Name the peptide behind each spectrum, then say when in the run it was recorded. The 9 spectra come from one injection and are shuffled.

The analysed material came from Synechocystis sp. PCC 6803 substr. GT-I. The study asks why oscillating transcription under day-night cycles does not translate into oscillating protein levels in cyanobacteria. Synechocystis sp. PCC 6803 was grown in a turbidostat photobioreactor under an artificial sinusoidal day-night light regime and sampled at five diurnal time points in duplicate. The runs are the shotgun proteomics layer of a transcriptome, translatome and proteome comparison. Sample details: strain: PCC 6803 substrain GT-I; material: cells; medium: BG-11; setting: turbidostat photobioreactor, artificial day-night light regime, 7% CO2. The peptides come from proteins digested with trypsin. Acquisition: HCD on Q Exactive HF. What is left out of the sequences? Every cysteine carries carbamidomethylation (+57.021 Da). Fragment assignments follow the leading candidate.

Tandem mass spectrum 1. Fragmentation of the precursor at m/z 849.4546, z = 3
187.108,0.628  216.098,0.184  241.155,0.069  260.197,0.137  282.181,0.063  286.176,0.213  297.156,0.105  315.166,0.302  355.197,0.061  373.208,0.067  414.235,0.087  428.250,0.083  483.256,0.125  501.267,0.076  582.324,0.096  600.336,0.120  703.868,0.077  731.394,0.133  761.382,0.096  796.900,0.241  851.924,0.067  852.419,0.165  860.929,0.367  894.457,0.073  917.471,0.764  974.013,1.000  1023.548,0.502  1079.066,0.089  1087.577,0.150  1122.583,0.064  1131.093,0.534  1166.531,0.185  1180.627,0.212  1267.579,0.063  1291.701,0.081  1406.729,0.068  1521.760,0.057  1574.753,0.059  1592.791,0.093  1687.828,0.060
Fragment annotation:
260.20 → y2 +LK
731.39 → y7
894.46 → y8 +Y
582.32 → y10^2 +LR
1291.70 → y11 +Q
1406.73 → y12 +D
703.87 → y12^2
1521.76 → y13 +D
761.38 → y13^2
1592.79 → y14 +A
796.90 → y14^2
860.93 → y15^2 +Q
917.47 → y16^2 +L
974.01 → y17^2 +I
1023.55 → y18^2 +V
1087.58 → y19^2 +Q
1131.09 → y20^2 +S
1180.63 → y21^2 +V
187.11 → b2 +SV
286.18 → b3 +V
373.21 → b4 +S
501.27 → b5 +Q
600.34 → b6 +V
428.25 → y4-18
851.92 → y15-18^2
852.42 → y15-17^2
1079.07 → y19-17^2
1122.58 → y20-17^2
355.20 → b4-18
483.26 → b5-18
216.10 → int(SQ)
297.16 → int(VSQ-18)
315.17 → int(VSQ)
414.24 → int(VVSQ)
Match: SVVSQVILQADDQLRYPTSGELK, very high, 99%
Retention time: 52.8 min

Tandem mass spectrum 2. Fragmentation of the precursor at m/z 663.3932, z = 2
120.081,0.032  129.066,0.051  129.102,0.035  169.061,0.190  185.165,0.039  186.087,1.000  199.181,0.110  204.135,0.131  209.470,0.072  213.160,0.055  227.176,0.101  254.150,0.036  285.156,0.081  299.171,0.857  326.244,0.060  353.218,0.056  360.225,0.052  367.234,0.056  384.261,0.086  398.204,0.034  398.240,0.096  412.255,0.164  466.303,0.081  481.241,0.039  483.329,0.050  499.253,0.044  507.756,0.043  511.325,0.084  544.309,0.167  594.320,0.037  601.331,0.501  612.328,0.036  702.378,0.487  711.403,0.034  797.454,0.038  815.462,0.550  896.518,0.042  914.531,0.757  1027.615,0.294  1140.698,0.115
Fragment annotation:
204.14 → y2 +GK
360.23 → y4 +GV
544.31 → y6 +PS
601.33 → y7 +G
702.38 → y8 +T
815.46 → y9 +L
914.53 → y10 +V
1027.62 → y11 +I
1140.70 → y12 +L
186.09 → b2 +GQ
299.17 → b3 +L
412.26 → b4 +I
511.33 → b5 +V
129.10 → y1-18
797.45 → y9-18
896.52 → y10-18
169.06 → b2-17
384.26 → a4
483.33 → a5
185.17 → int(IV-28)
199.18 → int(LI-28)
213.16 → int(IV)
227.18 → int(LI)
326.24 → int(LIV)
398.20 → int(PSGVG)
Match: GQLIVLTGPSGVGK, very high, 99%
Retention time: 43.8 min

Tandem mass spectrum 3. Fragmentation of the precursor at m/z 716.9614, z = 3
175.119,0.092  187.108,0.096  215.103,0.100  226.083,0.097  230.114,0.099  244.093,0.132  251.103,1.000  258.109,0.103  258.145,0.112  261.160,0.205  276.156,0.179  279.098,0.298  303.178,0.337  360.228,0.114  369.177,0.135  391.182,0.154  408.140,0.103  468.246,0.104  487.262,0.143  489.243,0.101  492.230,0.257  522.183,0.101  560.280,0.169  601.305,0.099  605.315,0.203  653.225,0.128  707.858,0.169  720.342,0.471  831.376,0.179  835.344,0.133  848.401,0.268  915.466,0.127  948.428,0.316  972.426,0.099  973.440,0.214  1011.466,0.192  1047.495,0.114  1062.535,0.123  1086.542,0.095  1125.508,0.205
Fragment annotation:
276.16 → y2 +EK
391.18 → y3 +D
492.23 → y4 +T
605.32 → y5 +L
720.34 → y6 +D
848.40 → y7 +Q
1011.47 → y8 +Y
1125.51 → y9 +N
279.10 → b2 +DY
408.14 → b3 +E
522.18 → b4 +N
653.23 → b5 +M
258.15 → y2-18
831.38 → y7-17
251.10 → a2
226.08 → int(EN-18)
230.11 → int(QE-28)
244.09 → int(EN)
258.11 → int(QE)
Match: DYENMNQENYQDLTDEK, very high, 99%
Retention time: 38.0 min

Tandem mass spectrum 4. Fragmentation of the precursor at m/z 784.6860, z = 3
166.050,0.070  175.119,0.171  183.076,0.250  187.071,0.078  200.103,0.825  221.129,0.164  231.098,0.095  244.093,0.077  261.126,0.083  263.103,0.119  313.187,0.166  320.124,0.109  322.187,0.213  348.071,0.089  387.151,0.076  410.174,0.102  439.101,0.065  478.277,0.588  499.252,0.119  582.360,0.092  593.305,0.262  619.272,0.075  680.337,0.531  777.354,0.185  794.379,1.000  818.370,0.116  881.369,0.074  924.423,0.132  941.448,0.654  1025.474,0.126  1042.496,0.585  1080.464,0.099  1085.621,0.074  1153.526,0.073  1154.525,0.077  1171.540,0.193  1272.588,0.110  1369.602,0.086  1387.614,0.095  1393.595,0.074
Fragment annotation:
175.12 → y1 +R
322.19 → y2 +F
478.28 → y4 +GV
593.31 → y5 +D
680.34 → y6 +S
794.38 → y7 +N
941.45 → y8 +F
1042.50 → y9 +T
1171.54 → y10 +E
1272.59 → y11 +T
1387.61 → y12 +D
200.10 → b2 +AQ
313.19 → b3 +L
499.25 → b5 +GE
818.37 → b8 +GFD
1080.46 → b10 +FD
777.35 → y7-17
924.42 → y8-17
1025.47 → y9-17
1153.53 → y10-18
1369.60 → y12-18
183.08 → b2-17
1393.60 → b13-18
187.07 → int(GE)
231.10 → int(TE)
244.09 → int(GEG)
263.10 → int(FD)
320.12 → int(GFD)
410.17 → int(FDF)
1154.53 → y10-18 M+1
Match: AQLGEGFDFDTETFNSDGVFR, very high, 99%
Retention time: 59.4 min

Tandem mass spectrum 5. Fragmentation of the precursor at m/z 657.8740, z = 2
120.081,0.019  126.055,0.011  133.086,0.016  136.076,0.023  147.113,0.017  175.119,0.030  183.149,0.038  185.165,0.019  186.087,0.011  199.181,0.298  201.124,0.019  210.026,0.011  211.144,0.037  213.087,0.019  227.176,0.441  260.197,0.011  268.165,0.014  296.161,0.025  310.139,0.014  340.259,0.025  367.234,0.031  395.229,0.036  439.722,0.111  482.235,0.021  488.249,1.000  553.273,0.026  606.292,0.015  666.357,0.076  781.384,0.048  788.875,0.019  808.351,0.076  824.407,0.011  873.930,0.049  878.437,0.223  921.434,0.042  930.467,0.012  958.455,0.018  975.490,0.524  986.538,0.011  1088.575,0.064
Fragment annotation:
175.12 → y1 +R
482.24 → y4 +YGS
553.27 → y5 +A
666.36 → y6 +L
781.38 → y7 +D
878.44 → y8 +P
439.72 → y8^2
975.49 → y9 +P
488.25 → y9^2
1088.58 → y10 +I
227.18 → b2 +LI
340.26 → b3 +I
958.46 → y9-17
199.18 → a2
183.15 → int(IP-28)
211.14 → int(IP)
213.09 → int(PD)
310.14 → int(PPD)
136.08 → immonium Y
Match: LIIPPDLAYGSR, very high, 99%
Retention time: 50.9 min

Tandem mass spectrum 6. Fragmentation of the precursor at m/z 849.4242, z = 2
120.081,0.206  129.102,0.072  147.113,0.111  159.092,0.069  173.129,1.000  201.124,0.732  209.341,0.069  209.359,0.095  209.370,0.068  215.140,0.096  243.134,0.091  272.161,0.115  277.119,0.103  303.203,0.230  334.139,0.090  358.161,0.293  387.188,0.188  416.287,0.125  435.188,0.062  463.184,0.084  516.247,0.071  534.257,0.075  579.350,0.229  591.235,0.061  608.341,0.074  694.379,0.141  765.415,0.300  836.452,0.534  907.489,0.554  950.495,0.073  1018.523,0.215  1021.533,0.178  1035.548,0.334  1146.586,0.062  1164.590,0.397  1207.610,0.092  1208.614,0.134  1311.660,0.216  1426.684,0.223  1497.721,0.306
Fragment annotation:
147.11 → y1 +K
303.20 → y3 +GV
416.29 → y4 +L
579.35 → y5 +Y
694.38 → y6 +D
765.42 → y7 +A
836.45 → y8 +A
907.49 → y9 +A
1035.55 → y10 +Q
1164.59 → y11 +E
1311.66 → y12 +F
1426.68 → y13 +D
1497.72 → y14 +A
201.12 → b2 +TV
272.16 → b3 +A
387.19 → b4 +D
534.26 → b5 +F
129.10 → y1-18
1018.52 → y10-17
1146.59 → y11-18
516.25 → b5-18
173.13 → a2
277.12 → int(FE)
334.14 → int(ADF)
463.18 → int(ADFE)
120.08 → immonium F
Match: TVADFEQAAADYLGVK, very high, 99%
Probably mixed in: LEDMWAENVFNLSK, charge 2, m/z 848.41; its peaks: b2 243.13, b3 358.16, y5 608.34, y8 950.50, y9 1021.53, y10 1207.61
Retention time: 59.7 min

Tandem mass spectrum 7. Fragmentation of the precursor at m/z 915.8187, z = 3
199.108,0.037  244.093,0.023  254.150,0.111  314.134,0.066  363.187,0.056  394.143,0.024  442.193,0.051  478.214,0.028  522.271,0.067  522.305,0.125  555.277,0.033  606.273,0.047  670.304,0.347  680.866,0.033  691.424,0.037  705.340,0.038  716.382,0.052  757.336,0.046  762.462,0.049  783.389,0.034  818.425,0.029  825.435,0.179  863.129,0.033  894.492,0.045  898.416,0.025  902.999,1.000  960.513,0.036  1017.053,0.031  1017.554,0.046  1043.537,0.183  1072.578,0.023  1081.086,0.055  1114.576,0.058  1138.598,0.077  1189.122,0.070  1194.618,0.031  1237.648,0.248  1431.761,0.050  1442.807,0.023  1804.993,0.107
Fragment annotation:
363.19 → y3 +SEK
478.21 → y4 +D
606.27 → y5 +Q
705.34 → y6 +V
818.43 → y7 +L
1043.54 → y9 +PQ
522.27 → y9^2
1114.58 → y10 +A
1804.99 → y16
903.00 → y16^2
960.51 → y17^2 +D
1017.05 → y18^2 +L
1081.09 → y19^2 +Q
1138.60 → y20^2 +D
1189.12 → y21^2 +T
1237.65 → y22^2 +P
825.44 → y22^3
863.13 → y23^3 +L
1194.62 → b11
894.49 → y16-17^2
1072.58 → y19-17^2
254.15 → b3-18
199.11 → int(PT)
244.09 → int(DQ)
314.13 → int(PTD)
442.19 → int(PTDQ)
555.28 → int(PTDQL)
670.30 → int(PTDQLD)
691.42 → int(PRPVIQ)
1017.55 → y18^2 M+1
Match: GTLPTDQLDPRPVIQAPQLVQDSEK, very high, 99%
Retention time: 47.7 min

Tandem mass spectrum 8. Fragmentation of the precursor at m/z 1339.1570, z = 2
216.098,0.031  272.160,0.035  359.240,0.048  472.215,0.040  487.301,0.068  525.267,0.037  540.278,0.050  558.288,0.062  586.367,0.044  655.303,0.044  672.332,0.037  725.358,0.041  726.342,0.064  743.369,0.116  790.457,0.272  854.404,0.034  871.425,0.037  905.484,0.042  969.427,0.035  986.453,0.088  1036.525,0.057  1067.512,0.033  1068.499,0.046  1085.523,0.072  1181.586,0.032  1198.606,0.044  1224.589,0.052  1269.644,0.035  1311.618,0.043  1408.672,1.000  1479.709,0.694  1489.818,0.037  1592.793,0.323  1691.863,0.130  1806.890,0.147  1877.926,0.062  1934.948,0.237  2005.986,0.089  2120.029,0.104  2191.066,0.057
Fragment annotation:
359.24 → y3 +AIR
487.30 → y4 +Q
586.37 → y5 +V
790.46 → y7 +GF
905.48 → y8 +D
1036.53 → y9 +M
1224.59 → y11 +GM
1311.62 → y12 +S
1408.67 → y13 +P
1479.71 → y14 +A
1592.79 → y15 +I
1691.86 → y16 +V
1806.89 → y17 +D
1877.93 → y18 +A
1934.95 → y19 +G
2005.99 → y20 +A
2120.03 → y21 +N
2191.07 → y22 +A
272.16 → b3 +TAV
558.29 → b6 +SQA
672.33 → b7 +N
743.37 → b8 +A
871.43 → b10 +GA
986.45 → b11 +D
1085.52 → b12 +V
1198.61 → b13 +I
1269.64 → b14 +A
540.28 → b6-18
655.30 → b7-17
725.36 → b8-18
726.34 → b8-17
854.40 → b10-17
969.43 → b11-17
1067.51 → b12-18
1068.50 → b12-17
1181.59 → b13-17
216.10 → int(SQ)
Match: TAVSQANAGADVIAPSGMMDGFVQAIR, very high, 99%
Retention time: 60.1 min

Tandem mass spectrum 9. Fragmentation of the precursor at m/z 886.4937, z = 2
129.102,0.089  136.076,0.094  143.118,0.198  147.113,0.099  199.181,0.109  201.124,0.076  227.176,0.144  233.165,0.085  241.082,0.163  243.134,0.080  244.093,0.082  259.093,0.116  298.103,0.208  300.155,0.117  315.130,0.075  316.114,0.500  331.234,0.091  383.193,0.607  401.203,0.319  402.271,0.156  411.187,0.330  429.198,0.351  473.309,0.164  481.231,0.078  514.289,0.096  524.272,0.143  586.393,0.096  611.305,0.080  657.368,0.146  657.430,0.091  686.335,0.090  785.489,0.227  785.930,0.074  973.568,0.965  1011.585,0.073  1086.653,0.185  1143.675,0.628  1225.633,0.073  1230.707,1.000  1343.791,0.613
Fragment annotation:
147.11 → y1 +K
331.23 → y3 +AI
402.27 → y4 +A
473.31 → y5 +A
586.39 → y6 +L
657.43 → y7 +A
785.49 → y9 +GA
973.57 → y11 +ST
1086.65 → y12 +I
1143.68 → y13 +G
1230.71 → y14 +S
1343.79 → y15 +L
259.09 → b2 +EE
316.11 → b3 +G
429.20 → b4 +I
686.34 → b7 +LSG
129.10 → y1-18
241.08 → b2-18
298.10 → b3-18
411.19 → b4-18
524.27 → b5-18
611.31 → b6-18
401.20 → a4
199.18 → int(IL-28)
201.12 → int(LS)
227.18 → int(IL)
300.16 → int(EGI)
Match: EEGILSGISTGAALAAAIK, very high, 99%
Retention time: 60.4 min